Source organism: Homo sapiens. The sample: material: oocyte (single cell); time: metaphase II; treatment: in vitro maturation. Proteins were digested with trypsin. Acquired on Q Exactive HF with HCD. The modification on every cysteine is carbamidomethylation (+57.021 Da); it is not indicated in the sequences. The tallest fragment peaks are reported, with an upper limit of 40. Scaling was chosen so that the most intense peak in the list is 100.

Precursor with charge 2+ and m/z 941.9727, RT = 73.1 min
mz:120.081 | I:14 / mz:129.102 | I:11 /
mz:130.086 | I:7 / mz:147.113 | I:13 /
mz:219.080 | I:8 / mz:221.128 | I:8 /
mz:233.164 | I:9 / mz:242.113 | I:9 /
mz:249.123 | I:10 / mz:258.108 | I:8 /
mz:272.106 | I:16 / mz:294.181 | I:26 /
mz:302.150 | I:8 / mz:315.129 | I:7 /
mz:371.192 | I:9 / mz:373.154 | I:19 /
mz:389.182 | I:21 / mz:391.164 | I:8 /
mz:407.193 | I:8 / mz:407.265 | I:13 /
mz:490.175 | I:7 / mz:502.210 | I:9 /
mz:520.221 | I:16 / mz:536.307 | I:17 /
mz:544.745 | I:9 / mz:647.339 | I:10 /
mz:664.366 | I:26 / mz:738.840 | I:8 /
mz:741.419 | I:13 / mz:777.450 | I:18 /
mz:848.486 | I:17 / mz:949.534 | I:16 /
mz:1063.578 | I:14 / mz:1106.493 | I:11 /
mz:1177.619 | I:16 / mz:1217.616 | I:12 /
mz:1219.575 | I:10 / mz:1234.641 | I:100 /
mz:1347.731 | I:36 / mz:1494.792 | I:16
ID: M[+15.9949]SAT[-18.0106]FIGNNTAIQELFK 50%; else M[+15.9949]S[-18.0106]ATFIGNNTAIQELFK 35%
The doubt is over which residue is modified.
Protein: Tubulin beta-8 chain (TUBB8, Q3ZCM7)
Position in protein: 363-379
Taxon: Homo sapiens
Peak identities (first sequence):
mz:120.081 | I:14 | annotation:Imm-F / mz:129.102 | I:11 | annotation:y1-H2O /
mz:130.086 | I:7 | annotation:y1-NH3 / mz:147.113 | I:13 | annotation:y1 /
mz:219.080 | I:8 | annotation:n/a / mz:221.128 | I:8 | annotation:n/a /
mz:233.164 | I:9 | annotation:n/a / mz:242.113 | I:9 | annotation:b3-CH4SO /
mz:249.123 | I:10 | annotation:n/a / mz:258.108 | I:8 | annotation:int(QE) /
mz:272.106 | I:16 | annotation:n/a / mz:294.181 | I:26 | annotation:y2 /
mz:302.150 | I:8 | annotation:int(AT[-18.0106]F) / mz:315.129 | I:7 | annotation:n/a /
mz:371.192 | I:9 | annotation:int(IQE) / mz:373.154 | I:19 | annotation:n/a /
mz:389.182 | I:21 | annotation:int(SAT[-18.0106]F) / mz:391.164 | I:8 | annotation:n/a /
mz:407.193 | I:8 | annotation:n/a / mz:407.265 | I:13 | annotation:y3 /
mz:490.175 | I:7 | annotation:n/a / mz:502.210 | I:9 | annotation:n/a /
mz:520.221 | I:16 | annotation:n/a / mz:536.307 | I:17 | annotation:y4 /
mz:544.745 | I:9 | annotation:n/a / mz:647.339 | I:10 | annotation:y5-NH3 /
mz:664.366 | I:26 | annotation:y5 / mz:738.840 | I:8 | annotation:n/a /
mz:741.419 | I:13 | annotation:n/a / mz:777.450 | I:18 | annotation:y6 /
mz:848.486 | I:17 | annotation:y7 / mz:949.534 | I:16 | annotation:y8 /
mz:1063.578 | I:14 | annotation:y9 / mz:1106.493 | I:11 | annotation:b11 /
mz:1177.619 | I:16 | annotation:y10 / mz:1217.616 | I:12 | annotation:y11-NH3 /
mz:1219.575 | I:10 | annotation:b12 / mz:1234.641 | I:100 | annotation:y11 /
mz:1347.731 | I:36 | annotation:y12 / mz:1494.792 | I:16 | annotation:y13